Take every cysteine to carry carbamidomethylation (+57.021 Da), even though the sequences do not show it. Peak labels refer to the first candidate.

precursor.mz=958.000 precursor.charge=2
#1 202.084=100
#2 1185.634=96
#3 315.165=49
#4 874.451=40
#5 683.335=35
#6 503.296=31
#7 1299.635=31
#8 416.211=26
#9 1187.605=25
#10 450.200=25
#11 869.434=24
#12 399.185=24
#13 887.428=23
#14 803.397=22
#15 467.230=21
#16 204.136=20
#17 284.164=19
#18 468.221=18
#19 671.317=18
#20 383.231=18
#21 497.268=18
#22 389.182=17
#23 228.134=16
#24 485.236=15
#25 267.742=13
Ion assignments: y2 204.136 | y4 503.296 | y7 803.397 | y8 874.451 | y11 1185.634 | b2 202.084 | b3 315.165 | b4 416.211 | b4-17 399.185 | b5-18 485.236 | internal NL 228.134 | internal PTLA 383.231 | internal PTLAN 497.268
Hits:
1) SNLTSLNPTLANADWIGK (probable)
PTMs: none; Explained intensity: 64%; From protein: Penicillin-binding protein 1B (pbp1B, A0A0H2URX1); Residues: 634-651; Organism: Streptococcus pneumoniae; Stretches of unproven order: S1-N2, S5-N7, P8-L10, N12-D14, W15-I16, G17-K18

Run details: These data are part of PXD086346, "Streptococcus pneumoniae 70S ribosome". The material is from Streptococcus pneumoniae TIGR4. Conditions of this sample: strain: TIGR4; material: purified 70S ribosome; genotype: wild type; extract: in-gel trypsin digest, three gel slices. The enzyme used for digestion was trypsin. Instrument used: Q Exactive HF.